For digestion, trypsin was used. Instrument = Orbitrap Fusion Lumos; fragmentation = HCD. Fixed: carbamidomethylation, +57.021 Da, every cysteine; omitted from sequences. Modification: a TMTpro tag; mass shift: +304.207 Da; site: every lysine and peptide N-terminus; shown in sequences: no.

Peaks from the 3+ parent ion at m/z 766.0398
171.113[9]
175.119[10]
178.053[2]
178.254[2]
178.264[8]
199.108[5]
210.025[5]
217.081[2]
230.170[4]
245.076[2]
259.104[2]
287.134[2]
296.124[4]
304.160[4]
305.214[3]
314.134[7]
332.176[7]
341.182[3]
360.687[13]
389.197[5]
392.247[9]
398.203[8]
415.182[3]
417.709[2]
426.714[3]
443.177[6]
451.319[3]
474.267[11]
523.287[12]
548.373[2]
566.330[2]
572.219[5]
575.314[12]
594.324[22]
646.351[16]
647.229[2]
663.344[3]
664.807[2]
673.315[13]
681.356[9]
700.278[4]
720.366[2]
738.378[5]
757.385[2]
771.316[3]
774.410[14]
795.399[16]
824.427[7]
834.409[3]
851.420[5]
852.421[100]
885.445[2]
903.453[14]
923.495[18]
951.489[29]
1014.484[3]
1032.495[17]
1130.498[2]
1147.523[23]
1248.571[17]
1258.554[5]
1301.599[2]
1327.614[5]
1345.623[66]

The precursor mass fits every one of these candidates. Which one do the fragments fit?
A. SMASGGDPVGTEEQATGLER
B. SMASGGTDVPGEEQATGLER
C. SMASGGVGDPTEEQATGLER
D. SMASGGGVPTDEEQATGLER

The answer is SMASGGGVPTDEEQATGLER, option D. In terms of matched b and y ions, the counts are 14 for A, 14 for B, 17 for C and 20 for D.

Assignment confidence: 0.99
Annotated peaks: [(171.113, "int GL"), (175.119, "y1"), (199.108, "int PT"), (217.081, "int TD"), (245.076, "int DE"), (259.104, "int SGGG"), (287.134, "y2-NH3"), (296.124, "int PTD-H2O"), (304.160, "y2"), (305.214, "intact tag"), (314.134, "int PTD"), (392.247, "b1"), (443.177, "int PTDE"), (474.267, "y4"), (523.287, "b2"), (566.330, "a3"), (572.219, "int PTDEE"), (575.314, "y5"), (594.324, "b3"), (646.351, "y6"), (663.344, "b4-H2O"), (664.807, "y12-NH3++"), (673.315, "y12++"), (681.356, "b4"), (700.278, "int PTDEEQ"), (720.366, "b5-H2O"), (738.378, "b5"), (757.385, "y7-NH3"), (774.410, "y7"), (795.399, "b6"), (824.427, "a7"), (834.409, "b7-H2O"), (852.421, "b7"), (885.445, "y8-H2O"), (903.453, "y8"), (923.495, "a8"), (951.489, "b8"), (1014.484, "y9-H2O"), (1032.495, "y9"), (1130.498, "y10-NH3"), (1147.523, "y10"), (1248.571, "y11"), (1327.614, "y12-H2O"), (1345.623, "y12")]